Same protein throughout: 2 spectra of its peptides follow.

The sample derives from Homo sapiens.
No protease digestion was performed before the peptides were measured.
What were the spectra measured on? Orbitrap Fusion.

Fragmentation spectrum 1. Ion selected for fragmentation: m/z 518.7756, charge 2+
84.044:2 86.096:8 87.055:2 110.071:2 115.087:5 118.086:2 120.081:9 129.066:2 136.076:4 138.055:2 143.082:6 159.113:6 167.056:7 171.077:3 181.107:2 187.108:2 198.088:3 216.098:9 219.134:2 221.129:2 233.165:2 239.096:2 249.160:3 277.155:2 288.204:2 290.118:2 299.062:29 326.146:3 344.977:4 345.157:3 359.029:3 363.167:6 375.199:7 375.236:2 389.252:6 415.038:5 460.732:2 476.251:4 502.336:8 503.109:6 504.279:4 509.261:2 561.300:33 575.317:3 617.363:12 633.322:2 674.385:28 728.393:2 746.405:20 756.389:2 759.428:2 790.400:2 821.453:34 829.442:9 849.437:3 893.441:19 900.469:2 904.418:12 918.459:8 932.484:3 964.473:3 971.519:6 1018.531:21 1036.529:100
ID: NTFIGERTV 99%
Peak annotations: y1 at 118.086; y2 at 219.134; y3 at 375.236; y4 at 504.279; y5 at 561.300; y6 at 674.385; y7 at 821.453; b2 at 216.098; b3 at 363.167; b4 at 476.251; b2-H2O at 198.088; b3-H2O at 345.157; a1 at 87.055; immonium E-H2O at 84.044; immonium L/I at 86.096; immonium F at 120.081
Probably co-isolated: AAM(ox)EDLTRL (2+), giving b2 at 143.082; y2 at 288.204; b3 at 290.118; y3 at 389.252; y4 at 502.336; y5 at 617.363; y6 at 746.405; y7 at 893.441; b8 at 904.418; y8 at 964.473

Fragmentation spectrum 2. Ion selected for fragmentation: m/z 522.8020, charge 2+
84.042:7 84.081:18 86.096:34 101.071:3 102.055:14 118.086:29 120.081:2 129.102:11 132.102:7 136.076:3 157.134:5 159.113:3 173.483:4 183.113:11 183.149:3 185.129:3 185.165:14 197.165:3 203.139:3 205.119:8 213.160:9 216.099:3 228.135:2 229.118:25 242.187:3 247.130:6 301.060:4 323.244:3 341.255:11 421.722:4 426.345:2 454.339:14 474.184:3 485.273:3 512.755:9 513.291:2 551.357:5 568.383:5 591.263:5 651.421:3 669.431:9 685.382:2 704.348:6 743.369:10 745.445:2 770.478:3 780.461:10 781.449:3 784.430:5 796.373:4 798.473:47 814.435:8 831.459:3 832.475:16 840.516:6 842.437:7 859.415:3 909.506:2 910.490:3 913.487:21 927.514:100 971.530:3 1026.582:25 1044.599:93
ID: KLVINTEEV 99%
Peak annotations: y1 at 118.086; y2 at 247.130; y5 at 591.263; y6 at 704.348; b2 at 242.187; b3 at 341.255; b4 at 454.339; b5 at 568.383; b6 at 669.431; b7 at 798.473; b8 at 927.514; y2-H2O at 229.118; b3-H2O at 323.244; b5-NH3 at 551.357; b6-H2O at 651.421; b7-H2O at 780.461; b7-NH3 at 781.449; b8-H2O at 909.506; b8-NH3 at 910.490; a4 at 426.345; a7 at 770.478; precursor at 1044.599; int LV-CO at 185.165; int LV at 213.160; int NT at 216.099; int IN at 228.135; int NTEE at 474.184; immonium K-NH3 at 84.081; immonium L/I at 86.096; immonium E at 102.055

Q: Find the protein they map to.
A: DNA-dependent protein kinase catalytic subunit (PRKDC, P78527).